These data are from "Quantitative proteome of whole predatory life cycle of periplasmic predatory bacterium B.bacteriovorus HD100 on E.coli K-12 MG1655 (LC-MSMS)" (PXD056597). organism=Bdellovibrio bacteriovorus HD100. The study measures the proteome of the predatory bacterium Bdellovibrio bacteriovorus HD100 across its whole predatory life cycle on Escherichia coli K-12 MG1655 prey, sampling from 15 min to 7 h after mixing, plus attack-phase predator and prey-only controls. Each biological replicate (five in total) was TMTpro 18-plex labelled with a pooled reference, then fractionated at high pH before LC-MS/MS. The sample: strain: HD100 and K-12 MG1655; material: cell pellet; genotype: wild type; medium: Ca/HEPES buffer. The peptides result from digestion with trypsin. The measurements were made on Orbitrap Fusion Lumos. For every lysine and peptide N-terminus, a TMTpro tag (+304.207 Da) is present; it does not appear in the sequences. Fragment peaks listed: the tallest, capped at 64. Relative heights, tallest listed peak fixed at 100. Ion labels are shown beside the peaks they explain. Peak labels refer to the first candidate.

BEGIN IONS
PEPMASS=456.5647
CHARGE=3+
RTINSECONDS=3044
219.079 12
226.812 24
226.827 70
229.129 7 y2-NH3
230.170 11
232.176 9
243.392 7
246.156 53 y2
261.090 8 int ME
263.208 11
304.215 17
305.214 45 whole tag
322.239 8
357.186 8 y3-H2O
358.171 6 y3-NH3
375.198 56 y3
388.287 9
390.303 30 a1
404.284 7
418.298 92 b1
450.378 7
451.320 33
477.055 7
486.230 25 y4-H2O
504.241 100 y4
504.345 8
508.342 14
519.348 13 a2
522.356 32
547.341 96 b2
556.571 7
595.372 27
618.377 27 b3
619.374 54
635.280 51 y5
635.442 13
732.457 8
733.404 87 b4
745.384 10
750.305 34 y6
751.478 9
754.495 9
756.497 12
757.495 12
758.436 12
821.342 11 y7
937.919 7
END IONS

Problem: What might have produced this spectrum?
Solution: IEADMEEAR (99%)

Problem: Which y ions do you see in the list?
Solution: y2, y3, y4, y5, y6 and y7.

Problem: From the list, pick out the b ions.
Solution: b1, b2, b3 and b4.